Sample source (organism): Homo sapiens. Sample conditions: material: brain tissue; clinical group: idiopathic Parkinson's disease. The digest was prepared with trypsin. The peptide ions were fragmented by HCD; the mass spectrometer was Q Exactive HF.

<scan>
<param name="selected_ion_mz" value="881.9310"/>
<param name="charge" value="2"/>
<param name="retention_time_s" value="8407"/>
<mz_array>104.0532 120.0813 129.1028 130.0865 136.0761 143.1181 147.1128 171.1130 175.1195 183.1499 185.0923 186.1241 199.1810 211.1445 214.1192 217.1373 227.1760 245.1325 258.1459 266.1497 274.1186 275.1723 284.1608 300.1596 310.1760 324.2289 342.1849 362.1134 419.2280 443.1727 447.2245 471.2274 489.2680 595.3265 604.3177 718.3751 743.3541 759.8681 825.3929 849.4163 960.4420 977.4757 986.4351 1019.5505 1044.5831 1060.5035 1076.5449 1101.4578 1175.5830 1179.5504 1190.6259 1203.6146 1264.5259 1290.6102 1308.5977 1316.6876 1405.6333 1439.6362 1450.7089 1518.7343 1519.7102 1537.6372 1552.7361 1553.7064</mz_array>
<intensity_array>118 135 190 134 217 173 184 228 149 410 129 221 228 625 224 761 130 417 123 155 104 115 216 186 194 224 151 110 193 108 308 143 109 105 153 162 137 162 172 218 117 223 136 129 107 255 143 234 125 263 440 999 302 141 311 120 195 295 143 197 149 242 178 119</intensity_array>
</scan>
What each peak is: 147.1128 (y1+), 275.1723 (y2+), 489.2680 (y4+), 718.3751 (y6+), 849.4163 (y7+), 977.4757 (y8+), 1076.5449 (y9+), 1179.5504 (y10+), 1308.5977 (y11+), 1439.6362 (y12+), 825.3929 (y14++), 211.1445 (b2+), 324.2289 (b3+), 129.1028 (y1-H2O+), 130.0865 (y1-NH3+), 258.1459 (y2-NH3+), 960.4420 (y8-NH3+), 183.1499 (a2+), 342.1849 (PLM internal), 471.2274 (PLME internal), 104.0532 (Imm-M)
Potential peptides:
1. LPLMECVQMTQDVQK	0.99
Formula: C74H127N19O24S3; Monoisotopic mass: 1761.8463 Da; Precursor error: +0.6 ppm; Intensity explained: 32%; Source protein: ATP-dependent 6-phosphofructokinase, platelet type (PFKP, Q01813); Location: 355-369; Taxon: Homo sapiens; Order taken from the database: T10-Q11, D12-V13